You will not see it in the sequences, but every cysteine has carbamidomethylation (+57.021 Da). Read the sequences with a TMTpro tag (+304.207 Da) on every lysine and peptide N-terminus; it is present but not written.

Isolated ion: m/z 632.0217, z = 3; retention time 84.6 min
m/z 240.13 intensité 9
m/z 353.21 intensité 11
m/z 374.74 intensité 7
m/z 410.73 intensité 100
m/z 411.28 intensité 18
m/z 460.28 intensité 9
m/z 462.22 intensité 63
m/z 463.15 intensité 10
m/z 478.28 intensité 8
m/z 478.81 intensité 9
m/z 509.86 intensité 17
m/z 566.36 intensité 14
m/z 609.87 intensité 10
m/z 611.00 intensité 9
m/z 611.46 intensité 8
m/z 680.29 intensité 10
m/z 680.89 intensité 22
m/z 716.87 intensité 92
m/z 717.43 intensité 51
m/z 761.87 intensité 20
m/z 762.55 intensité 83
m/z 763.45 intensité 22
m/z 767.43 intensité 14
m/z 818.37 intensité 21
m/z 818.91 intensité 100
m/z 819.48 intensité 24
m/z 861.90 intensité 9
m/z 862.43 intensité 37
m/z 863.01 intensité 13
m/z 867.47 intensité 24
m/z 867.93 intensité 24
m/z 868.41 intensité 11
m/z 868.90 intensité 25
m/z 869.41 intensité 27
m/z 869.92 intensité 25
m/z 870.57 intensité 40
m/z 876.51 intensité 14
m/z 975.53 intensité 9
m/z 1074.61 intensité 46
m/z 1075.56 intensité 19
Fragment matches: b(3) 2+ = 353.21; b(4) 2+ = 410.73; b(5) 2+ = 460.28; y(3) = 462.22; y(3) isotope = 463.15; b(6) 2+ = 509.86; b(7) 2+ = 566.36; b(8) 2+ = 609.87; b(10) 2+ = 716.87; b(11) 2+ = 767.43; y(7) = 876.51; y(8) = 975.53; y(9) = 1074.61; y(9) isotope = 1075.56
Peptide: RFPDVVISVDTWR
Match probability: 0.99
Mods: only the fixed ones
Theoretical neutral mass: 1893.0433 Da
Intensity explained: 39%
Backbone bonds with an ion: 8 of 12
Precursor neutral mass: 1893.043 Da

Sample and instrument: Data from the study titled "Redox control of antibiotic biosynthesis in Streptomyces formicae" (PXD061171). Sample: Streptomyces formicae. Sample details: material: whole-cell biomass; medium: SFM agar; time: 5 days growth. Digestion enzyme: trypsin. Instrument: Orbitrap Eclipse, CID. The fragment scans are low resolution (about ±0.5 m/z).